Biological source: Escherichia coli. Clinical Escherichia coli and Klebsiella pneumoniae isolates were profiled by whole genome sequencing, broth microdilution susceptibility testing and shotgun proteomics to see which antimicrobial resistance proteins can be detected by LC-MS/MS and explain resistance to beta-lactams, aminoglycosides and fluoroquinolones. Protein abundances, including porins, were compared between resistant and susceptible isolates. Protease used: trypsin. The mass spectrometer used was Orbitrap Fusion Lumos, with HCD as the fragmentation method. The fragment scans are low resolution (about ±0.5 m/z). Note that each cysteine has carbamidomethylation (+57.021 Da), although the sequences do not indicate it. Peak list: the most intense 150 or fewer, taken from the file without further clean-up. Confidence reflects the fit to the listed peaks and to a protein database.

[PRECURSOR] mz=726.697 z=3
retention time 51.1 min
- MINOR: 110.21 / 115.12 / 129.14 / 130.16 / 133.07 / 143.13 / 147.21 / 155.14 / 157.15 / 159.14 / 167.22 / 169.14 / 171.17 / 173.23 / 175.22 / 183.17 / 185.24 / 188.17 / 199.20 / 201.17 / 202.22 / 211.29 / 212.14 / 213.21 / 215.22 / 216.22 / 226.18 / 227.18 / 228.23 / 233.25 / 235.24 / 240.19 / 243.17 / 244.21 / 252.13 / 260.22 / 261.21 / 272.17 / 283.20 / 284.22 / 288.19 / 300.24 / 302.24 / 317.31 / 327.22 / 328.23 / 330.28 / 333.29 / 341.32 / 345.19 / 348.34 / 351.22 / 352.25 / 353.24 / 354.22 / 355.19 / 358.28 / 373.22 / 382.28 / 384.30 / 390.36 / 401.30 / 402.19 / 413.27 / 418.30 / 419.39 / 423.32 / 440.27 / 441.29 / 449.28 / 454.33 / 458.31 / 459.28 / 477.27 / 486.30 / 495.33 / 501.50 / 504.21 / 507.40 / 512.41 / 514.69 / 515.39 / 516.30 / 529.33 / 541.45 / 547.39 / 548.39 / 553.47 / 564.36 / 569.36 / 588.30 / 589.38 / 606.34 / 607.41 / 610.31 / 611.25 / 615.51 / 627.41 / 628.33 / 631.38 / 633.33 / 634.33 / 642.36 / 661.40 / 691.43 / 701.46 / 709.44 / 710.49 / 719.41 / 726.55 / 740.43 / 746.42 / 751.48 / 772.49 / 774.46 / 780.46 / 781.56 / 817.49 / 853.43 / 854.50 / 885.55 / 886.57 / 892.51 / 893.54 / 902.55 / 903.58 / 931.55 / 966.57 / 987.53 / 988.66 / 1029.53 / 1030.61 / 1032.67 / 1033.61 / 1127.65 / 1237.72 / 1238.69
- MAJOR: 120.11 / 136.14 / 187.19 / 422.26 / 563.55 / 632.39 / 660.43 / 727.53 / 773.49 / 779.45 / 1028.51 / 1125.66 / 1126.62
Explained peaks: 175.22: y1 +R, 288.19: y2 +L, 401.30: y3 +L, 516.30: y4 +D, 631.38: y5 +D, 746.42: y6 +D, 817.49: y7 +A, 931.55: y8 +N, 1028.51: y9 +P, 514.69: y9^2, 1125.66: y10 +P, 563.55: y10^2, 773.49: y13^2 +FIC, 252.13: b2 +HN, 351.22: b3 +V, 422.26: b4 +A, 260.22: b5^2 +P, 632.39: b6 +I, 779.45: b7 +F, 390.36: b7^2, 892.51: b8 +I, 157.15: y1-H2O, 384.30: y3-NH3, 120.11: F immonium, 423.32: b4 iso1, 780.46: b7 iso1, 893.54: b8 iso1, 1029.53: y9 iso1, 1126.62: y10 iso1
What it could be:
1. HNVAPIFICPPNADDDLLR at M+1, 85%
2. other, 15%
Protein: Tryptophan synthase alpha chain (trpA, Q8X7B5)
Position in protein: 146-164
Stretches of unproven order: H1-N2